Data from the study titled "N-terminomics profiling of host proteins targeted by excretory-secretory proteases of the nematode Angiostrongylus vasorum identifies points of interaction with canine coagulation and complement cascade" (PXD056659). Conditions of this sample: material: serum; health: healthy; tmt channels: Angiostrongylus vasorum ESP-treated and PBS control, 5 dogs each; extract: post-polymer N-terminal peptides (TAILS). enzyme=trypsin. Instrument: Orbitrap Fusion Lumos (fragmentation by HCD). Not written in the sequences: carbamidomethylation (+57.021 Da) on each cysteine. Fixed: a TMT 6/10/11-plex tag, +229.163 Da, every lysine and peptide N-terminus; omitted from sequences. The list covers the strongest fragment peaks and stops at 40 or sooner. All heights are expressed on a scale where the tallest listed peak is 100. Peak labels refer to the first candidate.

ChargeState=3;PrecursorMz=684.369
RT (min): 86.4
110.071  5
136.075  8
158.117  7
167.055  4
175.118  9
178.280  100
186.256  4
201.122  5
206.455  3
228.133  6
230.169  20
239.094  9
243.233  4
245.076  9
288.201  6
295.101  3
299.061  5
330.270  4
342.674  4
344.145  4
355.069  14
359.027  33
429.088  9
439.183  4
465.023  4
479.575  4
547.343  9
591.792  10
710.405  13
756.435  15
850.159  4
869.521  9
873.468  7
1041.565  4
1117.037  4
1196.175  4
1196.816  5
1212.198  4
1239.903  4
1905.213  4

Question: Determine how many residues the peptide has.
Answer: The peptide has 16 residues.

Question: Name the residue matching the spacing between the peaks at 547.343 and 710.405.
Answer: Subtraction gives 163.062, which matches the residue mass of tyrosine (Y) (163.063).

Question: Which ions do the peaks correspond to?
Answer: 110.07 imm H, 136.08 imm Y, 175.12 y1, 230.17 intact tag, 288.20 y2, 547.34 b3, 591.79 b8^2+, 710.41 b4, 756.44 y7, 869.52 y8, 873.47 b5, 1041.57 y10

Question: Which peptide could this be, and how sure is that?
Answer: VAFYYHGDIPVANSLR - firm, 99%

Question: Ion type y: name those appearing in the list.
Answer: y1, y2, y7, y8 and y10.

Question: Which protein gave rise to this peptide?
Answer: C4a anaphylatoxin (LOC481722, A0A8P0PB17, Canis lupus), residues 697 to 712.